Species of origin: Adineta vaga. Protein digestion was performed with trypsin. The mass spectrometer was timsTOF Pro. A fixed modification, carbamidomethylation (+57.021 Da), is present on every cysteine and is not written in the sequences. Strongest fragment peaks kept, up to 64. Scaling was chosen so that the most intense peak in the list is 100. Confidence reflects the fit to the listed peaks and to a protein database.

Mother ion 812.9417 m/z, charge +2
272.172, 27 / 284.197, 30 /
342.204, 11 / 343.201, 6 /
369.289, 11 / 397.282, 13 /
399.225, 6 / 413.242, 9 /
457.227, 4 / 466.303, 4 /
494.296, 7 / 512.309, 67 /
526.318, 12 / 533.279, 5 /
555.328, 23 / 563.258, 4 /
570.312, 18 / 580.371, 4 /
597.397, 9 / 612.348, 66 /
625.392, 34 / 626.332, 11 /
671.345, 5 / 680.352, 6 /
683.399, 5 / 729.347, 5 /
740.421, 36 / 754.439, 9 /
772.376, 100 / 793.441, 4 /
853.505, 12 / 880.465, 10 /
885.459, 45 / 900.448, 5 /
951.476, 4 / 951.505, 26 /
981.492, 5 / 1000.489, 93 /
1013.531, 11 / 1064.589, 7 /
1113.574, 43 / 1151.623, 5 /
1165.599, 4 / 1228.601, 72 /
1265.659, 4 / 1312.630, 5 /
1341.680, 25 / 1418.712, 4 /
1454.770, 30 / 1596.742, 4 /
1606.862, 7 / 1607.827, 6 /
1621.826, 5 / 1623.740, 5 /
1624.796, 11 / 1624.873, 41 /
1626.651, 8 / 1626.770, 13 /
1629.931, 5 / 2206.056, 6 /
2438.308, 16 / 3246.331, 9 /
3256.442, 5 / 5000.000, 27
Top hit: VALLDIDICGPSVPR 99%
PTMs: only the fixed ones
Elemental formula: C71H121N19O22S
Precursor mass error: +2.1 ppm
Matched intensity: 73%
Bonds covered: 10 of 14
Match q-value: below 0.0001
Precursor neutral mass: 1623.869 Da
Residues whose order the peaks leave open: V1-A2, P11-V13, P14-R15
Fragment matches: 772.38 -> y(7), 1000.49 -> y(9), 1228.60 -> y(11), 512.31 -> b(5), 612.35 -> y(6), 885.46 -> y(8), 1113.57 -> y(10), 1624.87 -> parent, 740.42 -> b(7), 625.39 -> b(6), 284.20 -> b(3), 1454.77 -> y(13), 272.17 -> y(2), 1341.68 -> y(12), 555.33 -> y(5), 397.28 -> b(4), 853.51 -> b(8), 342.20 -> int LLD, 369.29 -> a(4), 1013.53 -> b(9), 413.24 -> int ALLD, 597.40 -> a(6), 494.30 -> b(5)-H2O, 671.35 -> y(12)²⁺, 457.23 -> int LDID
Likely interfering peptide: ATSTNSIASIFAWTR, 2+, precursor 813.42. Ions: 680.35 -> y(5), 793.44 -> y(6), 880.47 -> y(7), 951.51 -> y(8), 1064.59 -> y(9), 1151.62 -> y(10), 1265.66 -> y(11)